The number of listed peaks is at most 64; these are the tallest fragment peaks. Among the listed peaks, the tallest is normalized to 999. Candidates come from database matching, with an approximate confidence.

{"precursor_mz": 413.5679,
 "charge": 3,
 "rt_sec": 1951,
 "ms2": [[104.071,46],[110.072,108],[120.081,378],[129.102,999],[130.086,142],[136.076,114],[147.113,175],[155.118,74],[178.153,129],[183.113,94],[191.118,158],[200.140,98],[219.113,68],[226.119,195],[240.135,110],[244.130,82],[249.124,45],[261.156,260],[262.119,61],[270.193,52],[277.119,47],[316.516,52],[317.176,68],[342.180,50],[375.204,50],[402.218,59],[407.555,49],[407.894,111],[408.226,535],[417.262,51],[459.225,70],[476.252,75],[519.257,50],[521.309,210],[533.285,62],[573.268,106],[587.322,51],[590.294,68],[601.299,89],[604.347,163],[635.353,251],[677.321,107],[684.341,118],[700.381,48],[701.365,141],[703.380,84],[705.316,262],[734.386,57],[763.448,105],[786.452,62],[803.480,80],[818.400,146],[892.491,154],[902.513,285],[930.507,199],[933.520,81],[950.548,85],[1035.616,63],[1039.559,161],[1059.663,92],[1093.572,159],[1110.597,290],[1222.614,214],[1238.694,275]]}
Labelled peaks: 147.113: y1, 261.156: y2, 408.226: y3, 521.309: y4, 635.353: y5, 763.448: y6, 892.491: y7, 1039.559: y8, 1110.597: y9, 200.140: b2, 476.252: b4, 604.347: b5, 129.102: y1-H2O, 130.086: y1-NH3, 244.130: y2-NH3, 1093.572: y9-NH3, 183.113: b2-NH3, 459.225: b4-NH3, 587.322: b5-NH3, 700.381: b6-H2O, 701.365: b6-NH3, 407.894: precursor-NH3 3+, 1238.694: precursor, 191.118: internal AF-CO, 219.113: internal AF, 249.124: internal FE-CO, 262.119: internal FN, 277.119: internal FE, 375.204: internal NIF, 519.257: internal FEKN, 120.081: F immonium
Top candidate: KAFEKNIFNK 0.99
Elemental formula: C58H91N15O15 | Theoretical neutral mass: 1237.6819 Da | Mass error: -0.0 ppm | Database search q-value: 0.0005 | Protein match: Coatomer subunit zeta-1 (COPZ1, P61923) | Observed mass: 1237.682 Da | Order not shown by the fragments: none

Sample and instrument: Organism of origin: Homo sapiens. Recorded for this sample: strain: ECN90 beta-cell line; material: pancreatic beta cells; treatment: interferon-alpha; fraction: odd HPLC fractions pool. The samples were not digested with a protease. Spectra were acquired on Q Exactive HF.